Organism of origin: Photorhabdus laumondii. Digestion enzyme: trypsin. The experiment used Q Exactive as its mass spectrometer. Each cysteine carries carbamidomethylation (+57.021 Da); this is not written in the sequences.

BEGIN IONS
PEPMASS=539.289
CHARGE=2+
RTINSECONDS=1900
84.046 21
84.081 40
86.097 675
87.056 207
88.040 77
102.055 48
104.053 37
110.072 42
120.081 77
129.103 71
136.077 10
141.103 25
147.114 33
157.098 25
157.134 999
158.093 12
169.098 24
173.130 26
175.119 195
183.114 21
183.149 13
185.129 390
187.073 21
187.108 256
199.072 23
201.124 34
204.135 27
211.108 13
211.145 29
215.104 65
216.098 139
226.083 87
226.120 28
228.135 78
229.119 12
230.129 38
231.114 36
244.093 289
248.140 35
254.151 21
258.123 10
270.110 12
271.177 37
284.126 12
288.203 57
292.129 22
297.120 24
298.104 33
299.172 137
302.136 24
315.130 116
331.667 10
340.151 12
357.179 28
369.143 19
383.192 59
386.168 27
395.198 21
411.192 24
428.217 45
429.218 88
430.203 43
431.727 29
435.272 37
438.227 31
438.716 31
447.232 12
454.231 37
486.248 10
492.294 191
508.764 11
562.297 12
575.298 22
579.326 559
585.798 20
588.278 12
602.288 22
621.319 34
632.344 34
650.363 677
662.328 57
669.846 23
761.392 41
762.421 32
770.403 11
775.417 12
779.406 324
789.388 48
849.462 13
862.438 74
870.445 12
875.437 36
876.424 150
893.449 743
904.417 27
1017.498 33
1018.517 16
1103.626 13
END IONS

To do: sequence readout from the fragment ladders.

Precursor m/z = 539.289, charge = 2+, neutral mass = 1076.563 Da.

y series from the C-terminal end, starting value H2O + H+ (19.018):
y1 175.119: +156.101 = R
y2 288.203: +113.084 = L/I
y3 435.272: +147.069 = F
y4 492.294: +57.022 = G
y5 579.326: +87.032 = S
y6 650.363: +71.037 = A
y7 779.406: +129.043 = E
y8 893.449: +114.043 = N
Difference between MH+ and the last y ion: 184.12 = a gap (could be A + L/I, in either order)

From the N-terminus, the b series, with one proton (1.007) as its origin:
b2 185.129: +184.122 = a gap (could be A + L/I, in either order)
b3 299.172: +114.043 = N
b4 428.217: +129.045 = E

Combined: [gap 184.122]NEASGFLR. These steps give only the mass of each gap. Leu and Ile weigh the same, so both are written L.

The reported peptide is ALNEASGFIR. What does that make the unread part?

184.122 = AL (calculated 184.121)
Peptide mass: 1076.561 Da (calculated).

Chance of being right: 0.99
Fragment assignments: 84.046 (Imm-E-H2O), 86.097 (Imm-L/I), 87.056 (Imm-N), 102.055 (Imm-E), 120.081 (Imm-F), 157.134 (a2), 158.093 (y1-NH3), 175.119 (y1), 185.129 (b2), 216.098 (int. ASG), 226.083 (int. NE-H2O), 228.135 (int. LN), 244.093 (int. NE), 271.177 (a3), 288.203 (y2), 292.129 (int. SGF), 297.120 (int. NEA-H2O), 299.172 (b3), 315.130 (int. NEA), 357.179 (int. LNE), 411.192 (b4-NH3), 428.217 (b4), 435.272 (y3), 438.227 (y8-H2O²⁺), 438.716 (y8-NH3²⁺), 447.232 (y8²⁺), 492.294 (y4), 562.297 (y5-NH3), 579.326 (y5), 650.363 (y6), 761.392 (y7-H2O), 779.406 (y7), 875.437 (y8-H2O), 876.424 (y8-NH3), 893.449 (y8)